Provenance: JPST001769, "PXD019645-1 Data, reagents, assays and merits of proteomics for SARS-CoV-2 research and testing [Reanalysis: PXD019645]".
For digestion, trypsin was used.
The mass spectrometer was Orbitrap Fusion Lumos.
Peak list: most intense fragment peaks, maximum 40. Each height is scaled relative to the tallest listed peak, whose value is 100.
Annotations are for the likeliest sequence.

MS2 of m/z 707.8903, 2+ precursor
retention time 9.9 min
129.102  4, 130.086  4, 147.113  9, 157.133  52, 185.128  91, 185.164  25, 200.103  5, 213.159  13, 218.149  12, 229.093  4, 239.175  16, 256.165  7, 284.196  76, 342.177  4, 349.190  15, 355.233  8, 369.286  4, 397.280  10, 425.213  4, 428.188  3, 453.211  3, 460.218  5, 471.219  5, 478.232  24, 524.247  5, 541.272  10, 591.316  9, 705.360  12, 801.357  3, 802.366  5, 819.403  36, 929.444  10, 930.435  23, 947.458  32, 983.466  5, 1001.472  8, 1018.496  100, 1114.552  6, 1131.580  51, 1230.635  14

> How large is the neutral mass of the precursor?
1413.766 Da, which is the difference m/z − 1.00728 multiplied by 2.

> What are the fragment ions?
* 129.102 = y(1)-H2O
* 130.086 = y(1)-NH3
* 147.113 = y(1)
* 157.133 = a(2)
* 185.128 = b(2)
* 185.164 = internal LV-CO
* 200.103 = internal AQ
* 213.159 = internal LV
* 218.149 = y(2)
* 229.093 = internal NN
* 284.196 = b(3)
* 342.177 = internal NNI
* 349.190 = y(3)
* 369.286 = a(4)
* 397.280 = b(4)
* 428.188 = internal AQNN
* 460.218 = y(4)-H2O
* 471.219 = internal NNIE
* 478.232 = y(4)
* 591.316 = y(5)
* 705.360 = y(6)
* 819.403 = y(7)
* 929.444 = y(8)-H2O
* 930.435 = y(8)-NH3
* 947.458 = y(8)
* 1001.472 = y(9)-NH3
* 1018.496 = y(9)
* 1114.552 = y(10)-NH3
* 1131.580 = y(10)

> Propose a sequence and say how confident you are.
1) ALVIAQNNIEMAK	99%

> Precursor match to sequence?
The error is +0.7 ppm relative to the theoretical m/z of 707.8898.